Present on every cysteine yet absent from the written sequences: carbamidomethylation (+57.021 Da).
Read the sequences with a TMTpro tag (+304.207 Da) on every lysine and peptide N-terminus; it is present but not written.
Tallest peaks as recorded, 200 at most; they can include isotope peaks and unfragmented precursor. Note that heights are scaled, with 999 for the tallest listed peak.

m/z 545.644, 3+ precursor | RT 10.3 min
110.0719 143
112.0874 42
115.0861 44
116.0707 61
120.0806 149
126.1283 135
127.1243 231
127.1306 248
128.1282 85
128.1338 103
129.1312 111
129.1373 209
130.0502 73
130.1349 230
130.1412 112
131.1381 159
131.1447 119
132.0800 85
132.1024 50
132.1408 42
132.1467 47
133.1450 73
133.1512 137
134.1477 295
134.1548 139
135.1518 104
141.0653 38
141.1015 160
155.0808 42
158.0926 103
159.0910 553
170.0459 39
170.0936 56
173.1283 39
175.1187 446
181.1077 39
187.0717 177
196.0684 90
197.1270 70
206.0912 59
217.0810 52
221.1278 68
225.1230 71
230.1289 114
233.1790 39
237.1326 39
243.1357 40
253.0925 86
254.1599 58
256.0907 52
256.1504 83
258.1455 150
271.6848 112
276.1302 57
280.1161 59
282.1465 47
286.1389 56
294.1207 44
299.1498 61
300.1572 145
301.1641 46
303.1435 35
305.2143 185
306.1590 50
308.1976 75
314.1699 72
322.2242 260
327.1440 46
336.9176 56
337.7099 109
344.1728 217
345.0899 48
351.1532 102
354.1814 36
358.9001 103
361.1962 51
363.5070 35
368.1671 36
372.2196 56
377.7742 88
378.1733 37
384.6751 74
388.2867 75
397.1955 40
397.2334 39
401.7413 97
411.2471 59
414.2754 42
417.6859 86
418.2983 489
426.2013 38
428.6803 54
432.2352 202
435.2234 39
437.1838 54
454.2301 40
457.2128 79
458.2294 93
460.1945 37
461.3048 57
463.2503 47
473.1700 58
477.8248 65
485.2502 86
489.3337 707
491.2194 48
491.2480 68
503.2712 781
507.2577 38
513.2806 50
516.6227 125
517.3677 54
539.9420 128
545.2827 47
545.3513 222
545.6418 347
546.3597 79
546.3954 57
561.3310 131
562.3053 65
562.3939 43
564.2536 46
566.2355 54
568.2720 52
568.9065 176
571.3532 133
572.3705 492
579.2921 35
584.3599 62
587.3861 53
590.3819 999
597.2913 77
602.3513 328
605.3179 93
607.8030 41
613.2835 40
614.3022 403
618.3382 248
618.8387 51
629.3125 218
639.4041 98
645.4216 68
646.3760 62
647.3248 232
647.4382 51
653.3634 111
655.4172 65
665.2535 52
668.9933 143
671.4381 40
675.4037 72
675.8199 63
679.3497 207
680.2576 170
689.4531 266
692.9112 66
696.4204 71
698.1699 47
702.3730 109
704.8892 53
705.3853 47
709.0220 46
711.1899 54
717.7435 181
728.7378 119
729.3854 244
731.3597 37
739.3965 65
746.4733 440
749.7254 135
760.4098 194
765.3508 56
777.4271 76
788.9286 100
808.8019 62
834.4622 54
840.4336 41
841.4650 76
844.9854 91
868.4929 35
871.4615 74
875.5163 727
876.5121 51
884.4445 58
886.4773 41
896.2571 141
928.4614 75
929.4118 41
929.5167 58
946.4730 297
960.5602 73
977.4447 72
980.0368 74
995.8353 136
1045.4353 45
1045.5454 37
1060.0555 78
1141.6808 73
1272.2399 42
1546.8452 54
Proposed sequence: unidentified
Observed mass: 1633.910 Da

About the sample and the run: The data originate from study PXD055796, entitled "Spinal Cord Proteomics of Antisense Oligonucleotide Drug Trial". The sample was sourced from Homo sapiens. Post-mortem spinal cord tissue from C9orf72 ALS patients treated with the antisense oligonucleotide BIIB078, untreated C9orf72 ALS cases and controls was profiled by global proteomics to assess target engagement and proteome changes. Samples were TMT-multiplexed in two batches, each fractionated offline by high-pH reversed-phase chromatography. Conditions of this sample: run type: fraction series; material: spinal cord tissue; extract: high-pH reversed-phase peptide fraction; fraction: 05. Proteolytic enzyme: trypsin. Measured on Orbitrap Astral (HCD).